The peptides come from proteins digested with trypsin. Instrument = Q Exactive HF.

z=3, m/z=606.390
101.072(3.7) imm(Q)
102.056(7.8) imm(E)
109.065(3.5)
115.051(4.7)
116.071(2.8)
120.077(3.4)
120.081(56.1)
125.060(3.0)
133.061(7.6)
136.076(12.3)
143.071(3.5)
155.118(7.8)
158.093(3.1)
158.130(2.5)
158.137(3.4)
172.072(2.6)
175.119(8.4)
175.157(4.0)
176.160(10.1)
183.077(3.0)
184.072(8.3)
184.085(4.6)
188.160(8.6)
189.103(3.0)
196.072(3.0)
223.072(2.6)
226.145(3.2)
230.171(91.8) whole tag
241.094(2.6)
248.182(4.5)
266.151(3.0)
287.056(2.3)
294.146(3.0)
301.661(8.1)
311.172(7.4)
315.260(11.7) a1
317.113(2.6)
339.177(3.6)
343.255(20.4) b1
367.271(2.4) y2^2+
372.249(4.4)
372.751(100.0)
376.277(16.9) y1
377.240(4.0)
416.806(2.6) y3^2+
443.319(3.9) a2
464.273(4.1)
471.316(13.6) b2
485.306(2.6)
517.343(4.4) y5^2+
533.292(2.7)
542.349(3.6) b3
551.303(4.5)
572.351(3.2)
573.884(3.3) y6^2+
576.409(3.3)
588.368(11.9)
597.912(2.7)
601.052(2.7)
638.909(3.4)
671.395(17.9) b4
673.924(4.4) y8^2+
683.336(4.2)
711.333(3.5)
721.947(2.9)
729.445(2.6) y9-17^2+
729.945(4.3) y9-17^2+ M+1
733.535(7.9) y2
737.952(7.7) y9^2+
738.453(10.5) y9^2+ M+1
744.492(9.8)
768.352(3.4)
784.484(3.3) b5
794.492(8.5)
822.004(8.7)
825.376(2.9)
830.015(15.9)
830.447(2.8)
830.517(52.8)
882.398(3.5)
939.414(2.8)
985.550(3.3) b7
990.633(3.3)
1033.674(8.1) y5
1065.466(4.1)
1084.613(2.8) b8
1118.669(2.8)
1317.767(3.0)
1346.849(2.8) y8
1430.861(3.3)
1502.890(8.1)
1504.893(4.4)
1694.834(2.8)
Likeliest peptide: (tmt)-LQAEISNVK(tmt)K(tmt), firm
Chemical formula: C73[13C]12H148N17[15N]3O22 | Explained intensity: 34% | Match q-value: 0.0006 | Precursor neutral mass: 1816.148 Da | Stretches of unproven order: S6-N7